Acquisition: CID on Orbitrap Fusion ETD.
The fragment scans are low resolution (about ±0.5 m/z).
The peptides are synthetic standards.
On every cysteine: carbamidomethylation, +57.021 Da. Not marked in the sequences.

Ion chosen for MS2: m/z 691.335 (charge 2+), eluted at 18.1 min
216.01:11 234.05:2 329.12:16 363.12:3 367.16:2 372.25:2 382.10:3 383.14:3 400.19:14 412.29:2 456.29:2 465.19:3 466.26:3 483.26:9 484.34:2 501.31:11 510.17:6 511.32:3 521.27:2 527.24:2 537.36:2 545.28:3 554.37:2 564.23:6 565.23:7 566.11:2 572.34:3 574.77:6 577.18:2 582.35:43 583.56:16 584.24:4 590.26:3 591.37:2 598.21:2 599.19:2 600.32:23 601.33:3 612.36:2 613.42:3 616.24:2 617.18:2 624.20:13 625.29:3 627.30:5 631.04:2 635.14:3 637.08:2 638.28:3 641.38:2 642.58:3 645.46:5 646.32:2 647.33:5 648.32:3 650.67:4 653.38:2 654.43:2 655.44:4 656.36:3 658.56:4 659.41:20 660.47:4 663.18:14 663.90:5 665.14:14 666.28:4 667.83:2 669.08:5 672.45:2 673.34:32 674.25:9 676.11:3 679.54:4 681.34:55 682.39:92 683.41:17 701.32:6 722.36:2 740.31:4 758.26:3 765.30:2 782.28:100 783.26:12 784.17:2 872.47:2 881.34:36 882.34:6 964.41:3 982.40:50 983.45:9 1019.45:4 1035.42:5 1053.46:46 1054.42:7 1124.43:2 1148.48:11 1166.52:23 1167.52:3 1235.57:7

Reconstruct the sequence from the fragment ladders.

The precursor's neutral mass is 1380.655 Da, given m/z 691.335 and charge 2+.

y ladder, read from the C-terminal end, beginning with water plus a proton (19.018):
y2 234.05: +215.03 = maybe K/Q + S, or N + T; order not shown
y3 363.12: +129.07 = E
y4 510.17: +147.05 = a gap consistent with F, or M(+15.99)
y5 624.20: +114.03 = N
y6 681.34: +57.14 = G
y7 782.28: +100.94 = T
y8 881.34: +99.06 = V
y9 982.40: +101.06 = T
y10 1053.46: +71.06 = A
y11 1166.52: +113.06 = L/I
Remainder from the last y ion to MH+: 215.14 = maybe K/Q + S, or N + T; order not shown

The b series goes from the N-terminus, and its starting value is a proton (1.007):
b2 216.01: +215.00 = maybe K/Q + S, or N + T; order not shown
b3 329.12: +113.11 = L/I
b4 400.19: +71.07 = A
b5 501.31: +101.12 = T
b6 600.32: +99.01 = V
b7 701.32: +101.00 = T
b8 758.26: +56.94 = G
b9 872.47: +114.21 = N
b10 1019.45: +146.98 = a gap consistent with F, or M(+15.99)
b11 1148.48: +129.03 = E
b12 1235.57: +87.09 = S
Step from the final b ion to the whole peptide (MH+ - H2O): 128.08 = K/Q

Sequence with mass gaps: [gap 215.00]LATVTGN[gap 146.98]ES(K/Q). Mass does not tell L from I, so L stands for either.

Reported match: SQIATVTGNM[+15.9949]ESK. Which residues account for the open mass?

Gap 215.00 -> SQ (215.091)
Gap 146.98 -> M[+15.9949] (147.035)
Calculated mass 1380.655 Da; observed 1380.655 Da.

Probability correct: 0.99
Peak labels: 216.01: b2+, 234.05: y2+, 329.12: b3+, 363.12: y3+, 372.25: a4+, 382.10: b4-H2O+, 383.14: b4-NH3+, 400.19: b4+, 483.26: b5-H2O+, 501.31: b5+, 510.17: y4+, 527.24: y10++, 572.34: a6+, 582.35: b6-H2O+, 600.32: b6+, 601.33: b6+ M+1, 624.20: y5+, 625.29: y5+ M+1, 663.18: y6-H2O+, 673.34: a7+, 681.34: y6+, 682.39: precursor-H2O++, 701.32: b7+, 740.31: b8-H2O+, 758.26: b8+, 765.30: y7-NH3+, 782.28: y7+, 783.26: y7+ M+1, 872.47: b9+, 881.34: y8+, 882.34: y8+ M+1, 964.41: y9-H2O+, 982.40: y9+, 983.45: y9+ M+1, 1019.45: b10+, 1035.42: y10-H2O+, 1053.46: y10+, 1054.42: y10+ M+1, 1148.48: b11+, 1166.52: y11+, 1167.52: y11+ M+1, 1235.57: b12+